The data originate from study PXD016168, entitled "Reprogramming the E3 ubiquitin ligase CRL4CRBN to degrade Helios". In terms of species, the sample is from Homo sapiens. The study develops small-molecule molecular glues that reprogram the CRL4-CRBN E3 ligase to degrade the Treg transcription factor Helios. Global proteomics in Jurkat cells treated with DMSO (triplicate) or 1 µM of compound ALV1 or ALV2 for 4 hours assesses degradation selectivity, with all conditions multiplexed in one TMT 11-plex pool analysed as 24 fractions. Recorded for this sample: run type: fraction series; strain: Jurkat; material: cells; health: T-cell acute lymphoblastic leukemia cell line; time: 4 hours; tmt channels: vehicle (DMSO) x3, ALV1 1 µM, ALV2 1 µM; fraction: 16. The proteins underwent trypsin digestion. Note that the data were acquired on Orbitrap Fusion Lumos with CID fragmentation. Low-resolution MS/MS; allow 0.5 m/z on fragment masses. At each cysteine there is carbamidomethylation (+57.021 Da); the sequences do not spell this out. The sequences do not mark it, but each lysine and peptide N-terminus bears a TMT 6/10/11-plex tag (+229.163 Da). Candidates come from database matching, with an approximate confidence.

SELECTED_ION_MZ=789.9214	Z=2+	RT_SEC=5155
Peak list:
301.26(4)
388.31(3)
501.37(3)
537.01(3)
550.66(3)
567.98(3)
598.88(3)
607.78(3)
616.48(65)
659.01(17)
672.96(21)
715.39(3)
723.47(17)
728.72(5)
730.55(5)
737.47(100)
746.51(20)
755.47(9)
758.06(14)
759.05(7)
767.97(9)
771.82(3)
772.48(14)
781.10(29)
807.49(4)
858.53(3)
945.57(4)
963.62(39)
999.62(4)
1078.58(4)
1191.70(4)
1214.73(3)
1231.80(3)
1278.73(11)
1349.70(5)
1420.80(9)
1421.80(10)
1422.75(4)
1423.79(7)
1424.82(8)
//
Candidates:
- ASLDRPFTNLES, 99%
Mods: only the fixed ones
Bonds covered: 8 of 11
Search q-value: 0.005
Source protein: Dolichyl-diphosphooligosaccharide--protein glycosyltransferase subunit 2 (RPN2, P04844)
Peptide ends: one end was not made by the enzyme
Order taken from the database: P6-N9
Assignments:
| m/z | ion |
|---|---|
| 737.47 | b_11++ |
| 616.48 | b_4 |
| 963.62 | y_8 |
| 781.10 | prec-H2O++ |
| 672.96 | b_10++ |
| 772.48 | b_5 |
| 1278.73 | y_11 |
| 755.47 | b_5-NH3 |
| 945.57 | y_8-H2O |
| 999.62 | b_7-NH3 |
| 1078.58 | y_9 |
| 807.49 | y_7 |
| 1191.70 | y_10 |
| 301.26 | b_1 |
| 388.31 | b_2 |
| 501.37 | b_3 |
| 1214.73 | b_9-NH3 |
| 1231.80 | b_9 |